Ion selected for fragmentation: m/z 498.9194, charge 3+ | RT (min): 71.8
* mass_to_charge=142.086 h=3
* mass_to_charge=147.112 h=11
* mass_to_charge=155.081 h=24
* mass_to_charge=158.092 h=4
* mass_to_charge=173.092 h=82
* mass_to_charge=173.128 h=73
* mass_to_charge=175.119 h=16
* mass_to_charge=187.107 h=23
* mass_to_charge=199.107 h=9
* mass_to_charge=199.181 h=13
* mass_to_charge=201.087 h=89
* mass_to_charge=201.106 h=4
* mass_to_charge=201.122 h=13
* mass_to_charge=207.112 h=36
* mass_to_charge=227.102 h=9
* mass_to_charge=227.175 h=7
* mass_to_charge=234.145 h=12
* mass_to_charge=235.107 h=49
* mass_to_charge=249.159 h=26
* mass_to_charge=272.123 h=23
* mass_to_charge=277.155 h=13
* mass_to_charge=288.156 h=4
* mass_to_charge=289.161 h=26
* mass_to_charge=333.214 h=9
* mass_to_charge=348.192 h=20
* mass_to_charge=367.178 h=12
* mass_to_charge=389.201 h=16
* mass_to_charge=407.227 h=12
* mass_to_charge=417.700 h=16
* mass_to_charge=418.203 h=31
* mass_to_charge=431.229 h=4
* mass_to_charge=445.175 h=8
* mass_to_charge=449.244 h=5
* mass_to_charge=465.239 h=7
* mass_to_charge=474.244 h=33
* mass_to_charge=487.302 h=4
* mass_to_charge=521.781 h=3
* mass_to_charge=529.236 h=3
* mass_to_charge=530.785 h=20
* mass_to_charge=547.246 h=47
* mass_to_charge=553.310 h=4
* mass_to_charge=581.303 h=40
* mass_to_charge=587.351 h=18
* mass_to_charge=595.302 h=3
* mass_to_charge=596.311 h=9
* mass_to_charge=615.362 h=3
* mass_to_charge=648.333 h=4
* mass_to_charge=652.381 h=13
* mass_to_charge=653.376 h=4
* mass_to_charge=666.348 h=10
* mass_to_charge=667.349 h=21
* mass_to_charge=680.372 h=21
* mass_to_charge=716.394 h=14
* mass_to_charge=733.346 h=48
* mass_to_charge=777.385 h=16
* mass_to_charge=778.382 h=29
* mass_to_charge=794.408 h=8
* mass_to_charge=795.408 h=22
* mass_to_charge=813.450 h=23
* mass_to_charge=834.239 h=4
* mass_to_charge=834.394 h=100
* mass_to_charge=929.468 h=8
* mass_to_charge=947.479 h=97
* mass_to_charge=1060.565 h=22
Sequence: AEAYILTK[+58.0055]EEGGR
ID confidence: likely, 75%
Identified fragments:
158.09 → y1-17
173.09 → a2
175.12 → y1
199.18 → internal IL-28
201.09 → b2
207.11 → internal AY-28
227.18 → internal IL
235.11 → internal AY
249.16 → internal YI-28
272.12 → b3
277.16 → internal YI
288.16 → internal TK[+58.0055]
289.16 → y3
348.19 → internal AYI
367.18 → y6(2+)
417.70 → y7(2+)
418.20 → y4
465.24 → y8-18(2+)
474.24 → y8(2+)
521.78 → y9-18(2+)
529.24 → y5-18
530.79 → y9(2+)
547.25 → y5
733.35 → y6
834.39 → y7
929.47 → y8-18
947.48 → y8
1060.57 → y9

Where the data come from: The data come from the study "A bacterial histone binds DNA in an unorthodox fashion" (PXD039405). The sample was digested using trypsin. Fragmentation type: HCD.